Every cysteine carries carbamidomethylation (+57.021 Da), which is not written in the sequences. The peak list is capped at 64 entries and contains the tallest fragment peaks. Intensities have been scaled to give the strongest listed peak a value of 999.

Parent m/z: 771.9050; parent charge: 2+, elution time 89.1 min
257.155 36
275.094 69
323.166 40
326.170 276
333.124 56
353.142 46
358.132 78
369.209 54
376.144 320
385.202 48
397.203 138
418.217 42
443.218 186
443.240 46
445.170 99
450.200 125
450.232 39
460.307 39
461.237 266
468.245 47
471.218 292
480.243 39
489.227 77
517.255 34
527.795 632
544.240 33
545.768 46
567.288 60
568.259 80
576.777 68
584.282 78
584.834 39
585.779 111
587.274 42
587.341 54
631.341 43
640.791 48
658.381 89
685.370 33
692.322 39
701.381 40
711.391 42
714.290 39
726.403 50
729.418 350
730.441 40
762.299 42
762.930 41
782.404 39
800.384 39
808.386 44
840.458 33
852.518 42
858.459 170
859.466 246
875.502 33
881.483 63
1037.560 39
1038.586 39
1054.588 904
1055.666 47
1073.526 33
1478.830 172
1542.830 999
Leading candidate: [Gln->pyro-Glu]-QYTIPVEAALEAVR
Posterior probability: 90%
Modified residues: cyclisation to pyroglutamate on the N-terminus | Molecular formula: C70H111N17O22 | Calculated mass: 1541.8090 Da | Mass error: -8.8 ppm | Share of listed intensity explained: 50% | Backbone bonds with an ion: 6 of 13 | Observed mass: 1541.795 Da
Peak assignments: 257.155 [y2-NH3], 326.170 [int(PVE)], 358.132 [b3-H2O], 376.144 [b3], 385.202 [int(EAAL)], 397.203 [int(PVEA)], 461.237 [a4], 471.218 [b4-H2O], 489.227 [b4], 527.795 [y10++], 587.341 [y5], 658.381 [y6], 729.418 [y7], 840.458 [y8-H2O], 858.459 [y8], 1037.560 [y10-NH3], 1054.588 [y10]

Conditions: Proteins were digested with trypsin.